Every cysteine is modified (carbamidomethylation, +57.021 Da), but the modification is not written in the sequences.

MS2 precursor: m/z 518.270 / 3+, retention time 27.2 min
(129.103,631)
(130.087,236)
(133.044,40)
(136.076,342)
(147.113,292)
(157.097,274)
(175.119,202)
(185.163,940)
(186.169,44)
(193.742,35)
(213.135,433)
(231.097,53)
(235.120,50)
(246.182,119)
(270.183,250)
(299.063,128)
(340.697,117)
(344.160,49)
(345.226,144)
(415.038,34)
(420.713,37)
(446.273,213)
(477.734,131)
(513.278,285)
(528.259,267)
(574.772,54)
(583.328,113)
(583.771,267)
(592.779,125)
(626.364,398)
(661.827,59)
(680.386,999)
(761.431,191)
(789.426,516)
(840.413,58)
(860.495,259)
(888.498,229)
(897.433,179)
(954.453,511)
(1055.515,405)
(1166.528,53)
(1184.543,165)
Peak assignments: 175.119 [y1], 345.226 [y3], 446.273 [y4], 583.328 [y5], 680.386 [y6], 340.697 [y6²⁺], 840.413 [y7], 420.713 [y7²⁺], 897.433 [y8], 954.453 [y9], 477.734 [y9²⁺], 1055.515 [y10], 528.259 [y10²⁺], 1184.543 [y11], 592.779 [y11²⁺], 270.183 [b3], 1166.528 [y11-H2O], 583.771 [y11-H2O²⁺], 661.827 [y13-H2O²⁺], 185.163 [a2], 129.103 [internal VG-CO], 157.097 [internal VG], 231.097 [internal ET], 235.120 [internal PH], 133.044 [C(cam) immonium]
Ranking:
- IVGVETGGCPHTAVR (99%)
Modifications: only the fixed ones
Cleavages seen: 11 of 14
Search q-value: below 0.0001
Species: Brucella abortus
Residues the ladder does not order: I1-G3, A13-V14

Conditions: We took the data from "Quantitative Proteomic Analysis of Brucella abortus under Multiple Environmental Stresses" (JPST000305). Organism(s): Brucella abortus. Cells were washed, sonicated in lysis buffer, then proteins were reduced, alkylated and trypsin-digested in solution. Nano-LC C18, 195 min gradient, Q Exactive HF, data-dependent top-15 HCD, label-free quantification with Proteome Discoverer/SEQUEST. Sample conditions: strain: 104-M; material: cells. Digestion was done with trypsin.